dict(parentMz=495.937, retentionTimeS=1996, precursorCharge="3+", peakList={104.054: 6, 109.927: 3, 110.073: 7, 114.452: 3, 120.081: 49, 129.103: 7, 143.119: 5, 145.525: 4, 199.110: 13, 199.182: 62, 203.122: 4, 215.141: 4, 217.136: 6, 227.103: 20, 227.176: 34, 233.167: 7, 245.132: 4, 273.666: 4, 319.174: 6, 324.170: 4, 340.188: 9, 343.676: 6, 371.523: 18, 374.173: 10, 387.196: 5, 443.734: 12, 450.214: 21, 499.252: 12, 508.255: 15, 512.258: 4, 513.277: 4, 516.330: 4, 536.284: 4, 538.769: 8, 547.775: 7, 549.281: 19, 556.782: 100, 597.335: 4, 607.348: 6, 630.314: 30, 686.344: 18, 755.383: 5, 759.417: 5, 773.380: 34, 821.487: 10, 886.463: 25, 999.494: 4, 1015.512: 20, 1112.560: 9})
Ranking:
* LLFPELSHVMGSR [confident, 99%]
Mods: none | Theoretical neutral mass: 1484.7810 Da | Cleavages seen: 9 of 12 | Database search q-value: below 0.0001 | Taxon: Acididesulfobacillus acetoxydans | Measured neutral mass: 1484.789 Da
Assignments:
y(10) 2+: 556.782
a(2): 199.182
immonium F: 120.081
y(7): 773.380
b(2): 227.176
y(11) 2+: 630.314
y(8): 886.463
y(4): 450.214
internal PE: 227.103
y(9): 1015.512
y(5): 549.281
y(10) 3+: 371.523
y(6): 686.344
y(9) 2+: 508.255
internal PE-CO: 199.110
y(9)-H2O 2+: 499.252
y(8) 2+: 443.734
internal FPE: 374.173
internal PEL: 340.188
y(10): 1112.560
immonium H: 110.073
y(10)-H2O 2+: 547.775
y(3): 319.174
immonium M: 104.054
internal FP-CO: 217.136
y(6) 2+: 343.676
y(7) 2+: 387.196
internal FP: 245.132
internal SHV: 324.170

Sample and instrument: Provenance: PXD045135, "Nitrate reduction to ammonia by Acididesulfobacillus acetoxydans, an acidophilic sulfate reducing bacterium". Sample source (organism): Acididesulfobacillus acetoxydans. Sample conditions: strain: DSM 29876; material: cells; medium: anoxic basal medium with glycerol and yeast extract; time: mid-exponential phase; treatment: sulfate as electron acceptor (20 mM sulfate). Proteins were proteolysed with trypsin. The fragmentation method was HCD, and the measurements were made on Orbitrap Exploris 480.